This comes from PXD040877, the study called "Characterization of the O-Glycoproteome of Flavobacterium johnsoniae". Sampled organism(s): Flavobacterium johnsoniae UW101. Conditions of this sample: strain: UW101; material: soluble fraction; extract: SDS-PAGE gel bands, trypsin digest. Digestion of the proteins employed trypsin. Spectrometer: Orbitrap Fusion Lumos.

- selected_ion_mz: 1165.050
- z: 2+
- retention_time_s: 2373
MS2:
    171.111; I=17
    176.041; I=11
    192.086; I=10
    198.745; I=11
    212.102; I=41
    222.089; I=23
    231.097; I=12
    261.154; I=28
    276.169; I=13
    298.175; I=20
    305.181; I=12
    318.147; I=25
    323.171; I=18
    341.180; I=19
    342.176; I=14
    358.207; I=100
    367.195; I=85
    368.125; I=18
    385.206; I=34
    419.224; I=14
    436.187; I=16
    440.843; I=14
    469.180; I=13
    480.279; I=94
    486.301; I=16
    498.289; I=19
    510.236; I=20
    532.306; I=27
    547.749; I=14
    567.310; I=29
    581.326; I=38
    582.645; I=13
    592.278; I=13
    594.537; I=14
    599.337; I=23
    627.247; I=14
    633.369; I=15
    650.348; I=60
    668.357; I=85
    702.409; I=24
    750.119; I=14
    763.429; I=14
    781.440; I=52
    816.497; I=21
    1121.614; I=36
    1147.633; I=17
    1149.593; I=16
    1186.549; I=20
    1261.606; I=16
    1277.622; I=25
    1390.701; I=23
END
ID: GIM(ox)GYTNWLNNWTEFKPNK
Reliability: 90%
Next best: none
PTMs: oxidation on M3
Elemental formula: C107H153N27O30S
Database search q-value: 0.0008
Source protein: T9SS C-terminal target domain-containing protein (Fjoh_0983, A5FL97)
Residues: 24-42
Taxon: Flavobacterium johnsoniae
Order not shown by the fragments: G1-I2, G4-W8, N10-E14, N18-K19
Fragment ions:
b2 171.111
y2 261.154
b3 318.147
y3-NH3 341.180
LNN internal 342.176
y3 358.207
M(ox)GY internal 368.125
y4 486.301
y5 633.369
y10 1277.622
y11 1390.701